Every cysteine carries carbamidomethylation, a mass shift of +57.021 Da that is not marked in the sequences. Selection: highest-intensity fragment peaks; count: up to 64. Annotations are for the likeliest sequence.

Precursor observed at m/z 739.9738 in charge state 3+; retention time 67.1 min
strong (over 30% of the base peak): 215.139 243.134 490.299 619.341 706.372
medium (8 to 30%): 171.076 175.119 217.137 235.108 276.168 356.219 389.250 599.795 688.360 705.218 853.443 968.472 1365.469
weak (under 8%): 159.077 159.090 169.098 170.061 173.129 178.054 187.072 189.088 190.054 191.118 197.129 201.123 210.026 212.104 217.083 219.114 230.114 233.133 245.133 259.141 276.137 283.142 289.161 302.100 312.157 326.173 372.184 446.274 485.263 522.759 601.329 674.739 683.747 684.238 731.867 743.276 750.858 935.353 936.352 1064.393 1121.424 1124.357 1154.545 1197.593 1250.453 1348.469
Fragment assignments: 159.077 (internal-GE-CO), 175.119 (y1), 187.072 (internal-GE), 189.088 (internal-ES-CO), 215.139 (a2), 217.083 (internal-ES), 235.108 (internal-SF), 243.134 (b2), 259.141 (y2-NH3), 276.168 (y2), 302.100 (internal-GED), 356.219 (b3), 389.250 (y3), 485.263 (b4), 490.299 (y4), 601.329 (y5-H2O), 619.341 (y5), 688.360 (y6-H2O), 706.372 (y6), 853.443 (y7), 968.472 (y8), 1064.393 (b8), 1154.545 (y10), 1250.453 (b10), 1365.469 (b11)
Best candidate: IEIESFYEGEDFSETLTR with an iron(III) ion in place of three protons (+52.911 Da) (unlocalised)
Estimated confidence: 90%
From protein: Endoplasmic reticulum chaperone BiP (HSPA5, P11021); Residues: 307-324; Species: Homo sapiens

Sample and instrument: Organism of origin: Homo sapiens. Recorded for this sample: strain: HEK293T; material: cells; genotype: FLAG-KAP1 overexpression. The protease used was trypsin. Fragmentation by HCD; spectra measured on Q Exactive.